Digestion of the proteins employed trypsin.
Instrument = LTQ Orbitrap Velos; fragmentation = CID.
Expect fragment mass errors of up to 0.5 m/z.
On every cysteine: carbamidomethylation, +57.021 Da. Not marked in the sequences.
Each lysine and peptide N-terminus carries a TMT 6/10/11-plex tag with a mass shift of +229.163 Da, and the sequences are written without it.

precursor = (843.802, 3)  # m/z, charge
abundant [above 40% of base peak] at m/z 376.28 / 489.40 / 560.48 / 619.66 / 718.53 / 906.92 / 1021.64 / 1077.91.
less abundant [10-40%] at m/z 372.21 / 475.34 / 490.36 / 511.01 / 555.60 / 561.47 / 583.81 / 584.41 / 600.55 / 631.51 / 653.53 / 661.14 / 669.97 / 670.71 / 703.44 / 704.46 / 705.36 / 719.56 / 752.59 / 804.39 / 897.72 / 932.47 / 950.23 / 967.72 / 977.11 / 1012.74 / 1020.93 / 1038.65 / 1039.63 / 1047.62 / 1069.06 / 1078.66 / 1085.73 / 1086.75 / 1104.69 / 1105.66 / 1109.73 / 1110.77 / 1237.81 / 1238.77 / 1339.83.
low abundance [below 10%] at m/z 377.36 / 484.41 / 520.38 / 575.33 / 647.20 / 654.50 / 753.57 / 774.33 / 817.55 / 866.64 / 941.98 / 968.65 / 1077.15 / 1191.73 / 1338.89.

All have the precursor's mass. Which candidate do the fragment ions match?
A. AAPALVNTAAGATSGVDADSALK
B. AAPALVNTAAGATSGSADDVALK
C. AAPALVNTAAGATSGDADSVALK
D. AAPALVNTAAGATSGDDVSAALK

Candidate D.

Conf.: 0.99
Ion assignments: 372.21 (b2); 376.28 (y1); 377.36 (y1 13C); 489.40 (y2); 490.36 (y2 13C); 560.48 (y3); 561.47 (y3 13C); 583.81 (b11²⁺); 619.66 (b12²⁺); 631.51 (y4); 647.20 (y11²⁺); 653.53 (b5); 654.50 (b5 13C); 661.14 (b13-H2O²⁺); 669.97 (b13²⁺); 704.46 (b14-H2O²⁺); 718.53 (y5); 719.56 (y5 13C); 752.59 (b6); 753.57 (b6 13C); 817.55 (y6); 866.64 (b7); 897.72 (b18-H2O²⁺); 906.92 (b18²⁺); 950.23 (b19²⁺); 967.72 (b8); 968.65 (b8 13C); 1038.65 (b9); 1039.63 (b9 13C); 1047.62 (y8); 1077.91 (b22²⁺); 1104.69 (y9); 1105.66 (y9 13C); 1109.73 (b10); 1110.77 (b10 13C); 1191.73 (y10); 1237.81 (b12); 1238.77 (b12 13C); 1338.89 (b13)